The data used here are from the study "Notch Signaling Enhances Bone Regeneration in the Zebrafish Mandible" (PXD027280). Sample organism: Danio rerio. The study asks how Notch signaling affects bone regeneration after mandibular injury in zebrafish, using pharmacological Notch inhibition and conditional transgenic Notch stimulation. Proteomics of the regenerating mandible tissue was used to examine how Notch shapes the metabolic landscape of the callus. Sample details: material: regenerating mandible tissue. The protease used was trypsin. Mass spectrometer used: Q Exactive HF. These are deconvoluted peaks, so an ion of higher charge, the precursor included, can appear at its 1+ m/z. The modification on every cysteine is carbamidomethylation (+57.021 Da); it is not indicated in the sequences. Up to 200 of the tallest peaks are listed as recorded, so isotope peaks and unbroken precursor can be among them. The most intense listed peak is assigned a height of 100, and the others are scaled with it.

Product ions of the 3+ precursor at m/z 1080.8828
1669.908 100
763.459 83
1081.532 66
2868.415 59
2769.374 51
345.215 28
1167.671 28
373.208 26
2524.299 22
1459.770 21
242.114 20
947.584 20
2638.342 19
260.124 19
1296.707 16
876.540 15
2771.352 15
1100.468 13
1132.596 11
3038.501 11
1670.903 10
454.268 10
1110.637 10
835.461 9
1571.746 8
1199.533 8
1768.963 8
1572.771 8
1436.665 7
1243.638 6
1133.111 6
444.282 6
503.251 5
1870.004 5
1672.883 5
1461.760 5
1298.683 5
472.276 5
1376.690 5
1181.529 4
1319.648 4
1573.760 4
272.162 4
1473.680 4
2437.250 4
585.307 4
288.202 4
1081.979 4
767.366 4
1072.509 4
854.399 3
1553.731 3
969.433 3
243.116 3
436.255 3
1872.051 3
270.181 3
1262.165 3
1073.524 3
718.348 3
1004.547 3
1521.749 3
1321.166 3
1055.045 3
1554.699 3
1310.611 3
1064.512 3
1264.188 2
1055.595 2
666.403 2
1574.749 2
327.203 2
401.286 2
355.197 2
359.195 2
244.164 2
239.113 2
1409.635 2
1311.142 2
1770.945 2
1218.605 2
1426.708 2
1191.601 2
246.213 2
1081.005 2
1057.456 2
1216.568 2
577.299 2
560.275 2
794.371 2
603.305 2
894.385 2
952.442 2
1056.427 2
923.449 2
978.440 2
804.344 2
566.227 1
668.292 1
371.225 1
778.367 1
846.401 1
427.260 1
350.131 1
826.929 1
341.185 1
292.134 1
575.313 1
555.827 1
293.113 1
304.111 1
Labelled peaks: y2 244.164; y4 444.282; y10 1110.637; y10^2 555.827; y11 1167.671; y16 1669.908; y16^2 835.461; b2 293.113; b14 1571.746; y4-17 427.260; y11-18^2 575.313; y16-17^2 826.929; b14-18 1553.731; b14-17 1554.699; b17-17^2 923.449; y16 M+1 1670.903
Sequences that fit:
  EYDPIQARQGQDVAPPPNPGPQRTSPTVPK 55%
  EYDPIQARQGQDVAPPPNPGPQRTSPVTPK 5%
  another sequence or form 40%
Precursor neutral mass: 3239.627 Da